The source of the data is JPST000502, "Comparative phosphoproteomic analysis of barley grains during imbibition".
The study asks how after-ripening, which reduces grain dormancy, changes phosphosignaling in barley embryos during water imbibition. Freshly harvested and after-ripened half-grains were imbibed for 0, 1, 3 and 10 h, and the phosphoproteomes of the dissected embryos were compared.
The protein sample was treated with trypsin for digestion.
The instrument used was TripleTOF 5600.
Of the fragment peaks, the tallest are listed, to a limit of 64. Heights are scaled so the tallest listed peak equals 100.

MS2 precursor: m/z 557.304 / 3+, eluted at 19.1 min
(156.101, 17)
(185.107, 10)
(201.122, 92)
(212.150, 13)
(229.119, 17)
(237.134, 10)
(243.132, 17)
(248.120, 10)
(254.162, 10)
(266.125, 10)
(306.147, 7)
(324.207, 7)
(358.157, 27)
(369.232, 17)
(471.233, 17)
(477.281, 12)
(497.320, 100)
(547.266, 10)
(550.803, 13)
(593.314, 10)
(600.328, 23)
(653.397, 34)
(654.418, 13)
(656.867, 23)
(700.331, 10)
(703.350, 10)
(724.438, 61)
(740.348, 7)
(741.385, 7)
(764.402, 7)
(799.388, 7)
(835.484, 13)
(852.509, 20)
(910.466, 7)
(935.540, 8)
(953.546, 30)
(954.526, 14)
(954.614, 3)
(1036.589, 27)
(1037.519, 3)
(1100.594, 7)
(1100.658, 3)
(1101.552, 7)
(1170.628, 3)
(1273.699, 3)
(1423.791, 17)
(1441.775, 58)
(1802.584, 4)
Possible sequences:
- DIELVM[Oxidation]TQAGVPRPK: confident, 99%
Modifications: oxidation on M6
Calculated monoisotopic mass: 1668.8869 Da
Explained intensity: 71%
Bond coverage: 9 of 14
Peak identities: 201.122 [a2+], 229.119 [b2+], 243.132 [internal IE], 254.162 [internal PR], 358.157 [b3+], 477.281 [y9++], 497.320 [y4+], 550.803 [y10++], 600.328 [y11++], 653.397 [y6+], 656.867 [y12++], 724.438 [y7+], 835.484 [y8-NH3+], 852.509 [y8+], 935.540 [y9-H2O+], 953.546 [y9+], 1036.589 [y10-CH4SO+], 1100.594 [y10+], 1423.791 [y13-H2O+], 1441.775 [y13+]